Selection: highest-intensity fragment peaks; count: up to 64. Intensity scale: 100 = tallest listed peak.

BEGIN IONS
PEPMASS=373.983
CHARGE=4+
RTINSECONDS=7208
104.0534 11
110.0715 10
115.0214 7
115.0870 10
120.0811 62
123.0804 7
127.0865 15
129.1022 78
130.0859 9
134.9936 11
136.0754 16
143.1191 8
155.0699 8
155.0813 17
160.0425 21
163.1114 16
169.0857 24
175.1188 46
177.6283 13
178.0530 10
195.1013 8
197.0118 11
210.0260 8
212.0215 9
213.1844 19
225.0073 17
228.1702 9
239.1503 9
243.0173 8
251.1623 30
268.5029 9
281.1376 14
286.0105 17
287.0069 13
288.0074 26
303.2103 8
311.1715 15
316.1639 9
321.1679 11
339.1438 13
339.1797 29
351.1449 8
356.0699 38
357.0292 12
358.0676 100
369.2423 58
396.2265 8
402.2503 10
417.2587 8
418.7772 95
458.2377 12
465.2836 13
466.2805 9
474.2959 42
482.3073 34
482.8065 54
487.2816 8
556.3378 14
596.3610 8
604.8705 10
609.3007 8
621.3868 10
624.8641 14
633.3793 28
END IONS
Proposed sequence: VKGPFQVVRPPLR
Estimated confidence: 0.99
Share of listed intensity explained: 38%
Residues the ladder does not order: V8-R9, P10-L12
Identified fragments:
120.0811 imm. F
175.1188 y1
228.1702 b2
369.2423 y6^2
418.7772 y7^2
465.2836 y12^3
474.2959 y8-NH3^2
482.3073 y4
482.8065 y8^2
556.3378 y9^2
604.8705 y10^2
621.3868 y5-NH3
624.8641 y11-NH3^2
633.3793 y11^2

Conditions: Taxon: Arabidopsis thaliana. Sample conditions: material: seedlings, GFP immunoprecipitate. Proteins were cut into peptides with trypsin. Data were collected on Q Exactive Plus.